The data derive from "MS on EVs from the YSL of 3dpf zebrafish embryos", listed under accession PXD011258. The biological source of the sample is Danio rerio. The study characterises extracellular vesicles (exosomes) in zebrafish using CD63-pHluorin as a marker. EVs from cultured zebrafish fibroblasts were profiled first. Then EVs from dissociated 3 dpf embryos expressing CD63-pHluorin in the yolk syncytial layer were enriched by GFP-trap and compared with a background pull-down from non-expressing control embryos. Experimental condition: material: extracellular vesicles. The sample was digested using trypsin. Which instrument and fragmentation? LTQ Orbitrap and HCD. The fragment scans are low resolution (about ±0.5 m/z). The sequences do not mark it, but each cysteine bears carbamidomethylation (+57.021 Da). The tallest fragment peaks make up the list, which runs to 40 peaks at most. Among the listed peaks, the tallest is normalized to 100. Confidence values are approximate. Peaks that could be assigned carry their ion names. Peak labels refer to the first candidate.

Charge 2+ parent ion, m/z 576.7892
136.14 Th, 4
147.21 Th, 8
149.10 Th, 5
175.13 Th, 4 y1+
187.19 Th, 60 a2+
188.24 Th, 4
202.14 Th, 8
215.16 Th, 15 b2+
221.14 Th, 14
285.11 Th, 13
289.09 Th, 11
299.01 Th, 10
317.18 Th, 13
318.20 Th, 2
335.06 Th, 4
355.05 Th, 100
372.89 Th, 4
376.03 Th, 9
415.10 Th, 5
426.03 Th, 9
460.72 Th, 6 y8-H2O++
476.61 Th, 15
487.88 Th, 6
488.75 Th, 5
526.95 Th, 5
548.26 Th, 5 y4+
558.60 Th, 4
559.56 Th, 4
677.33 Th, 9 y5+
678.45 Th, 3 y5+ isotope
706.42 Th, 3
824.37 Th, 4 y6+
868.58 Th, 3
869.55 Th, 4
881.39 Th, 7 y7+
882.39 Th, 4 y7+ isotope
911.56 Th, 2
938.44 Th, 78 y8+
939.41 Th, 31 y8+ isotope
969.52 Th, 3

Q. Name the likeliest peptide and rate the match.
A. TLGGFEMELR
Confidence: 99%

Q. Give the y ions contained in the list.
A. y1, y4, y5, y6, y7 and y8.

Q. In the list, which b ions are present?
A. b2.

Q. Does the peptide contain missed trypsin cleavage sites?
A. None.